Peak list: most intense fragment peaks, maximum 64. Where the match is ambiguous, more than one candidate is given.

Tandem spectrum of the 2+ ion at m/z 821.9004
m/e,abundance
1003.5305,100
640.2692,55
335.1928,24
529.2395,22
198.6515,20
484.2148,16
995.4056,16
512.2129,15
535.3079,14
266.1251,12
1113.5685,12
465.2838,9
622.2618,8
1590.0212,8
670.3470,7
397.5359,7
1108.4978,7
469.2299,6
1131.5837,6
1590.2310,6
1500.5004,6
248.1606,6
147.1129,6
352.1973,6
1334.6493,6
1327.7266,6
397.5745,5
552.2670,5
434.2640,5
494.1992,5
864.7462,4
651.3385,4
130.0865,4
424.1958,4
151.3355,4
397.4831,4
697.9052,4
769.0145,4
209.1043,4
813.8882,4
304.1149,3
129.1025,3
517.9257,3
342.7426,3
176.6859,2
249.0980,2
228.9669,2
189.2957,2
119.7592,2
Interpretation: TDSAHQPEEITVSTK
Confidence: 0.99
Also possible: n/a
Formula: C68H111N19O28
Calculated monoisotopic mass: 1641.7846 Da
Error: +1.0 ppm
Protein match: HutD family protein (FUT82_07375, A0A0B7GVX5)
Order not fixed by the main ion series: T1-S3, A4-H5, P7-E9
What each peak is: 147.1129 -> y1 +K; 248.1606 -> y2 +T; 335.1928 -> y3 +S; 434.2640 -> y4 +V; 535.3079 -> y5 +T; 1003.5305 -> y9; 1131.5837 -> y10 +Q; 670.3470 -> y12++ +AH; 304.1149 -> b3 +TDS; 512.2129 -> b5 +AH; 640.2692 -> b6 +Q; 995.4056 -> b9 +PEE; 1108.4978 -> b10 +I; 129.1025 -> y1-H2O; 130.0865 -> y1-NH3; 1113.5685 -> y10-H2O; 494.1992 -> b5-H2O; 622.2618 -> b6-H2O; 484.2148 -> a5; 209.1043 -> int AH; 266.1251 -> int HQ; 424.1958 -> int SAHQ; 469.2299 -> int PEEI

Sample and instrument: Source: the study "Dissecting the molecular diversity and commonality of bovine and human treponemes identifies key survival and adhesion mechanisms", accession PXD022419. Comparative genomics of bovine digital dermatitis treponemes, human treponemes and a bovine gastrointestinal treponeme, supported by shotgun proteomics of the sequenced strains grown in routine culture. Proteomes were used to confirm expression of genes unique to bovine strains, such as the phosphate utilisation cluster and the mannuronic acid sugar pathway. Protease: trypsin. Instrument: Q Exactive.